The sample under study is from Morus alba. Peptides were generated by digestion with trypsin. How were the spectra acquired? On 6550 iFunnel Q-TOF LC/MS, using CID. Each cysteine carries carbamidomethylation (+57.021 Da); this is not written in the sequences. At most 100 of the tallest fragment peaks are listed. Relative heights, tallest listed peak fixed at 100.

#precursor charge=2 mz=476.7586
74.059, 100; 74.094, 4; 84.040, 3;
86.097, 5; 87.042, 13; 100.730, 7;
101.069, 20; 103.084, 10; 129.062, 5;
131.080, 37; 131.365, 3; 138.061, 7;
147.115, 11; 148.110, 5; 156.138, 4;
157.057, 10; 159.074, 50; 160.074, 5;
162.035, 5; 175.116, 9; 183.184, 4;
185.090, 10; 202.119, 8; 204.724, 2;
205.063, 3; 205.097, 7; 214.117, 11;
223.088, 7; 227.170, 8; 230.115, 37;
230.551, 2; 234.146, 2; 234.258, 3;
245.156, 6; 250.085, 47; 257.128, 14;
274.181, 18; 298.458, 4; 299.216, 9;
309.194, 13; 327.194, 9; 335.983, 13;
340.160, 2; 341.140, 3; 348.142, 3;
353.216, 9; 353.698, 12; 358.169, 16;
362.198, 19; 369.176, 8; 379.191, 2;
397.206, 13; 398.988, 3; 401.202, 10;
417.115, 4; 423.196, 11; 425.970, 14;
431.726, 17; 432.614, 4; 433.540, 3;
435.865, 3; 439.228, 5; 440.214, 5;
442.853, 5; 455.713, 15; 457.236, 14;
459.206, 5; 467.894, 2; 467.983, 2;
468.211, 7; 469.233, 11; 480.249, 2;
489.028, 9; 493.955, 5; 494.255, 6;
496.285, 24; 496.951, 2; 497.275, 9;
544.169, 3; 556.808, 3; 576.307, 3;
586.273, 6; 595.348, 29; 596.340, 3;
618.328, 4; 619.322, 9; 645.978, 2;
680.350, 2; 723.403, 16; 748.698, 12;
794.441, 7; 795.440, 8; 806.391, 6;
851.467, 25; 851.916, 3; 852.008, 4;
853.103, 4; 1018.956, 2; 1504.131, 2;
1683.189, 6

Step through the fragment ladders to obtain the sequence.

Converting the precursor at m/z 476.7586 (2+) to neutral mass gives 951.503 Da.

Reading the y ions from the C-terminus, with water plus a proton (19.018) as the start:
y1 147.115: +128.097 = K
y2 234.146: +87.031 = S
y3 397.206: +163.060 = Y
y4 496.285: +99.079 = V
y5 595.348: +99.063 = V
y6 723.403: +128.055 = Q
y7 794.441: +71.038 = A
y8 851.467: +57.026 = G
What remains between the final y ion and the whole peptide (MH+)? 101.04 = T

With a proton (1.007) as the starting point, the b ladder from the N-terminus reads:
b2 159.074: +158.067 = possibly A + S, or G + T
b3 230.115: +71.041 = A
b4 358.169: +128.054 = Q
b5 457.236: +99.067 = V
b(n) 806.391: +349.155 = possibly W + Y
Mass difference, last b ion to MH+ minus H2O: 128.11 = K

The match is the peptide TGAQVVYSK. Its calculated mass is 951.503 Da.

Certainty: 0.99
Labelled peaks:
- 74.059: a1
- 131.080: a2
- 147.115: y1
- 159.074: b2
- 202.119: a3
- 230.115: b3
- 234.146: y2
- 340.160: b4-18
- 341.140: b4-17
- 353.698: y6-17^2
- 358.169: b4
- 379.191: y3-18
- 397.206: y3
- 439.228: b5-18
- 440.214: b5-17
- 457.236: b5
- 496.285: y4
- 595.348: y5
- 723.403: y6
- 794.441: y7
- 806.391: b8
- 851.467: y8